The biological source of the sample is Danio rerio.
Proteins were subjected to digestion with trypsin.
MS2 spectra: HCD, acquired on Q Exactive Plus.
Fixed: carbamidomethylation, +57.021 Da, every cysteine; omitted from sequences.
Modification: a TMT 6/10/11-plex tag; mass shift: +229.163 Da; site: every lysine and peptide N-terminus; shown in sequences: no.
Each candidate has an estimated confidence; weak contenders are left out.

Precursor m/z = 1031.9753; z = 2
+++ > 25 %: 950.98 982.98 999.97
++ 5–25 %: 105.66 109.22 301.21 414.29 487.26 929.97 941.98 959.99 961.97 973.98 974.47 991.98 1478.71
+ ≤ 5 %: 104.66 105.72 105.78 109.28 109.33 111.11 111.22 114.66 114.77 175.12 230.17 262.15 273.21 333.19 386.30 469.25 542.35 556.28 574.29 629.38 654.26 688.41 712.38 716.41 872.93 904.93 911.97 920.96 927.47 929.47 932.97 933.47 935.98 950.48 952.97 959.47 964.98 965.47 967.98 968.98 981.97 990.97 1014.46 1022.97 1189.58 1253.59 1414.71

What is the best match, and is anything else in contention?
* AIQSSM(ox)SSSERS(ph)PGASR: firm

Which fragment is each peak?
- 175.12: y(1)
- 262.15: y(2)
- 333.19: y(3)
- 487.26: y(5)
- 654.26: y(6)
- 301.21: b(1)
- 414.29: b(2)
- 542.35: b(3)
- 629.38: b(4)
- 716.41: b(5)
- 950.48: b(7)
- 1253.59: b(10)
- 469.25: y(5)-H2O
- 556.28: y(6)-H3PO4
- 712.38: y(7)-H3PO4
- 1189.58: b(10)-CH4SO
- 1478.71: b(12)-H3PO4
- 273.21: a(1)
- 386.30: a(2)
- 688.41: a(5)
- 982.98: precursor-H3PO4 2+
- 999.97: precursor-CH4SO 2+
- 1022.97: precursor-H2O 2+
- 230.17: whole tag

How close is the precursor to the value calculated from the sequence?
The m/z should be 1031.9749 in theory, so the error is +0.3 ppm.

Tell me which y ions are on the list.
y1, y2, y3, y5 and y6.

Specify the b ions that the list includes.
b1, b2, b3, b4, b5, b7 and b10.

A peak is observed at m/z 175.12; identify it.
Peak m/z 175.12 -> y(1): the last residue (R), charge 1+.